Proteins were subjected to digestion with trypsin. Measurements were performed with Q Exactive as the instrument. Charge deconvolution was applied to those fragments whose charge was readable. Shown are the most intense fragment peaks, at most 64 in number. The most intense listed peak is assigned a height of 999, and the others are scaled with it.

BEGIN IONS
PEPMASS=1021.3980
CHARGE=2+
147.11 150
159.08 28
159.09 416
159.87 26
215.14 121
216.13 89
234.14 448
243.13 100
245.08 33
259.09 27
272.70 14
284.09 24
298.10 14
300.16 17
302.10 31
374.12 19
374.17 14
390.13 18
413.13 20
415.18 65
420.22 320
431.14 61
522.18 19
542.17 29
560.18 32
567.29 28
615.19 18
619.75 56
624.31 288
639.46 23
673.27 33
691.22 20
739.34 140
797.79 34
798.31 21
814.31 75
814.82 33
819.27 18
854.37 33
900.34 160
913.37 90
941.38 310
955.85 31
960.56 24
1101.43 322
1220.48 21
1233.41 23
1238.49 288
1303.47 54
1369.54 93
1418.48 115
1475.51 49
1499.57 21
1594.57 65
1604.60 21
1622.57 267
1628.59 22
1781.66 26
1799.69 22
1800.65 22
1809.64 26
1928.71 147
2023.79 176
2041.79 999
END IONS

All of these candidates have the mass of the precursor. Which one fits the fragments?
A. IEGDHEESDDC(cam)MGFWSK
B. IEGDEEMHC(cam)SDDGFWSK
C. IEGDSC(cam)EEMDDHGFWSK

B.

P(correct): 99%
Assigned peaks:
147.11 → y1
159.09 → imm W
215.14 → a2
216.13 → y2-H2O
234.14 → y2
243.13 → b2
245.08 → internal-DE
259.09 → internal-EE
284.09 → internal-EGD-H2O
298.10 → internal-HC(cam)
300.16 → b3
302.10 → internal-EGD
390.13 → internal-EEM
415.18 → b4
420.22 → y3
431.14 → internal-EGDE
567.29 → y4
619.75 → y10²⁺
624.31 → y5
673.27 → b6
739.34 → y6
814.31 → y13²⁺
854.37 → y7
900.34 → y15²⁺
955.85 → y16-H2O²⁺
1101.43 → y9
1220.48 → y10-H2O
1238.49 → y10
1303.47 → b11
1369.54 → y11
1418.48 → b12
1475.51 → b13
1594.57 → a14
1622.57 → b14
1781.66 → y15-H2O
1799.69 → y15
1928.71 → y16
2041.79 → prec